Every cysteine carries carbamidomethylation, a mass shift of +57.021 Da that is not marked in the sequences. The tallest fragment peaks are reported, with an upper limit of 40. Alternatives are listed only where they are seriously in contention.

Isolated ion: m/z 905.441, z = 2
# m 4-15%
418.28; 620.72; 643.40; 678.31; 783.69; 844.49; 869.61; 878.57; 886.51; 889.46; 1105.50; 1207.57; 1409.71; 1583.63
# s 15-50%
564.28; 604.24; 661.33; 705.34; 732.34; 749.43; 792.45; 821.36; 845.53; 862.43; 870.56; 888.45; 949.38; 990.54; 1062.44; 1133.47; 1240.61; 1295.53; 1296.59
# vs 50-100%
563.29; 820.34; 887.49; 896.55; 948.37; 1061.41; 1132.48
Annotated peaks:
y(3)	418.28
y(4)	604.24
y(5)	705.34
y(6)	820.34
y(7)	948.37
y(8)	1061.41
y(9)	1132.48
y(10)	1295.53
y(11)	1409.71
y(13)	1583.63
y(13)^2	792.45
b(6)	678.31
b(7)	749.43
b(8)	862.43
b(9)	990.54
b(10)	1105.50
b(6)-NH3	661.33
b(7)-NH3	732.34
b(8)-H2O	844.49
prec-H2O^2	896.55
y(6) isotope	821.36
y(7) isotope	949.38
y(8) isotope	1062.44
y(9) isotope	1133.47
y(10) isotope	1296.59
Hits: {"LLSSNYALQDTWENR": "near certain"}
PTMs: none
Elemental formula: C79H120N22O27
Monoisotopic mass: 1808.8693 Da
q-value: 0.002
Measured neutral mass: 1808.867 Da

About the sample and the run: Source organism: Magallana gigas. Recorded for this sample: material: gill mitochondria; extract: phosphoprotein-enriched mitochondrial proteins. Proteolysis: trypsin. Fragmented by CID. MS2 resolution: low (0.5 m/z tolerance).